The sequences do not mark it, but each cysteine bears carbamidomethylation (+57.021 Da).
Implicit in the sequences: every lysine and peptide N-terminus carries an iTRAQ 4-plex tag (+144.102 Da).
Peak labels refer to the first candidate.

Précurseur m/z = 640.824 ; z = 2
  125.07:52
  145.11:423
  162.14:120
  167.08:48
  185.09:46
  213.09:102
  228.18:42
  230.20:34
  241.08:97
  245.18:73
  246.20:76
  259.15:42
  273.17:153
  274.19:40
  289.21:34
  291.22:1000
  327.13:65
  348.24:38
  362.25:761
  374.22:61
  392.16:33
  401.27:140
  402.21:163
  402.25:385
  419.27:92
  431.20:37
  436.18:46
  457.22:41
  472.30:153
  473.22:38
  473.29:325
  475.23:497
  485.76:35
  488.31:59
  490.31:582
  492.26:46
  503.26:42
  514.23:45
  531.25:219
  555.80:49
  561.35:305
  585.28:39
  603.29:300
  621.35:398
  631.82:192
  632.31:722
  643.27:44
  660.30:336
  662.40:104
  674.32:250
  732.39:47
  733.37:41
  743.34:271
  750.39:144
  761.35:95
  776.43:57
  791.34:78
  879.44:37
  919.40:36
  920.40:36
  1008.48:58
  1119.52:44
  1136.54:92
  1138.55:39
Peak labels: 291.22 y1 +K, 362.25 y2 +A, 490.31 y3 +Q, 621.35 y4 +M, 750.39 y5 +E, 879.44 y6 +E, 1008.48 y7 +E, 273.17 b1 +Q, 402.21 b2 +E, 531.25 b3 +E, 660.30 b4 +E, 791.34 b5 +M, 919.40 b6 +Q, 274.19 y1-NH3, 472.30 y3-H2O, 473.29 y3-NH3, 732.39 y5-H2O, 733.37 y5-NH3, 514.23 b3-NH3, 643.27 b4-NH3, 245.18 a1, 374.22 a2, 503.26 a3, 631.82 precursor-H2O++, 632.31 precursor-NH3++, 920.40 b6 iso1
Top candidate: QEEEMQAK - 99%
Share of listed intensity explained: 57% | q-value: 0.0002 | Protein: Myosin-11 (MYH11, P35749) | Taxon: Homo sapiens | Precursor neutral mass: 1279.633 Da

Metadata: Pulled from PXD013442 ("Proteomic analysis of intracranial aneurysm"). Species: Homo sapiens. Pooled tissue disrupted in liquid nitrogen, lysed in 0.5% SDS/100 mM TEAB, BCA assay; serum pooled and depleted with MARS-14 column; iTRAQ labelling; LC-MS/MS on LTQ Orbitrap. Sample conditions: material: brain vessel tissue; groups in itraq mix: control and three intracranial aneurysm subgroups (pooled). The protein sample was treated with trypsin for digestion. Instrument: LTQ Orbitrap (fragmentation by HCD).